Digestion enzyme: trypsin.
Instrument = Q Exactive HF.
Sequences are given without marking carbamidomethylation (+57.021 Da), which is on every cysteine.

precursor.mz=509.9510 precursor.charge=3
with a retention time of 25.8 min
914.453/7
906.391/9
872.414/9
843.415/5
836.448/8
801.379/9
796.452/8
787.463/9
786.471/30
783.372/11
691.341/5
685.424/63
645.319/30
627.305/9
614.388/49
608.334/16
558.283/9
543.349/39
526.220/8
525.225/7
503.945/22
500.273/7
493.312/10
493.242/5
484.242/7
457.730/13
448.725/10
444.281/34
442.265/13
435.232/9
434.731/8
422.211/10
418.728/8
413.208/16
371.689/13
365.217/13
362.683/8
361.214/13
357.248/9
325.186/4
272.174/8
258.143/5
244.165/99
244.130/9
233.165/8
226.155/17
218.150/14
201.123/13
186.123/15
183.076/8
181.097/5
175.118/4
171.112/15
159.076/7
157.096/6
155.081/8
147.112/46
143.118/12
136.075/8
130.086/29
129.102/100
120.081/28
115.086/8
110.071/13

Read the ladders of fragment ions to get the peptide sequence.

The precursor, m/z 509.9510 with charge state 3+, has neutral mass 1526.831 Da.

y series, reading in from the C-terminus, initial value water plus a proton (19.018):
y1 147.112: +128.094 = K
y2 244.165: +97.053 = P
y3 357.248: +113.083 = L/I
y4 444.281: +87.033 = S
y5 543.349: +99.068 = V
y6 614.388: +71.039 = A
y7 685.424: +71.036 = A
y8 786.471: +101.047 = T
From the final y ion to the whole peptide (MH+): 741.37 = residues left unassigned

b series, read from the N-terminus, starting from a proton (1.007):
b2 186.123: +185.116 = possibly G + K (order not shown)
b? 558.283: +372.160 = perhaps W + W
b? 645.319: +87.036 = S
b? 843.415: +198.096 = possibly P + T (order not shown)
b? 914.453: +71.038 = A

b 645.319 plus y 786.471 differs from the neutral mass plus two protons by 97.06 = P

These steps get as far as <gap 185.116><gap 372.160>SPTAAVSLPK, leaving the gaps open. Mass does not tell L from I, so L stands for either.

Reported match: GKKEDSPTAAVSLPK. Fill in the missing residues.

185.116: GK, 185.116 by calculation
372.160: KED, 372.164 by calculation
Its calculated mass is 1526.830 Da, and the precursor gives 1526.831.

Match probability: 99%
What each peak is: 147.11 (y1) | 244.17 (y2) | 357.25 (y3) | 444.28 (y4) | 543.35 (y5) | 272.17 (y5^2) | 614.39 (y6) | 685.42 (y7) | 786.47 (y8) | 442.27 (y9^2) | 186.12 (b2) | 558.28 (b5) | 645.32 (b6) | 371.69 (b7^2) | 843.42 (b8) | 422.21 (b8^2) | 914.45 (b9) | 457.73 (b9^2) | 493.24 (b10^2) | 129.10 (y1-H2O) | 130.09 (y1-NH3) | 226.16 (y2-H2O) | 627.31 (b6-H2O) | 362.68 (b7-H2O^2) | 413.21 (b8-H2O^2) | 448.73 (b9-H2O^2) | 484.24 (b10-H2O^2) | 503.95 (precursor-H2O^3) | 143.12 (int. AV-CO) | 171.11 (int. AV) | 201.12 (int. SL) | 244.13 (int. TAA) | 258.14 (int. KE)